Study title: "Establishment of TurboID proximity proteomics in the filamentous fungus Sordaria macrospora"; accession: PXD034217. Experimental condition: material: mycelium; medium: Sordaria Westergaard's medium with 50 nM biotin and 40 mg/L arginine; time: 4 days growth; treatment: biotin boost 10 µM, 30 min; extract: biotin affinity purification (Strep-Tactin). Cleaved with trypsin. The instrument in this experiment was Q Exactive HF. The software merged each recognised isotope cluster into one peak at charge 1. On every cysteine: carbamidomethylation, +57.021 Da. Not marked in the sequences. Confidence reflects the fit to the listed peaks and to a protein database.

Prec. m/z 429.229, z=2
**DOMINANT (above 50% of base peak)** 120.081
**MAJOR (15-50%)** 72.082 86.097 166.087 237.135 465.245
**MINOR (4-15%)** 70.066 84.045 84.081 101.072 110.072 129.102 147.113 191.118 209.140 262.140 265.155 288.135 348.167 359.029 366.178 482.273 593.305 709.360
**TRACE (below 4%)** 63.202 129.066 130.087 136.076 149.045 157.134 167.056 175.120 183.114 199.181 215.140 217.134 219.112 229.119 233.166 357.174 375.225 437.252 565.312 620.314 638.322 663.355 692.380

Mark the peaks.
166.087 = y1+ | 265.155 = y2+ | 237.135 = b2+ | 366.178 = b3+ | 465.245 = b4+ | 593.305 = b5+ | 692.380 = b6+ | 348.167 = b3-H2O+ | 209.140 = a2+ | 437.252 = a4+ | 565.312 = a5+ | 229.119 = int VE | 72.082 = imm(V) | 84.045 = imm(E-H2O) | 101.072 = imm(Q) | 110.072 = imm(H) | 120.081 = imm(F)

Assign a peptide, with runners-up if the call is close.
HVEVQVF
Confidence: fairly high

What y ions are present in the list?
y1 and y2.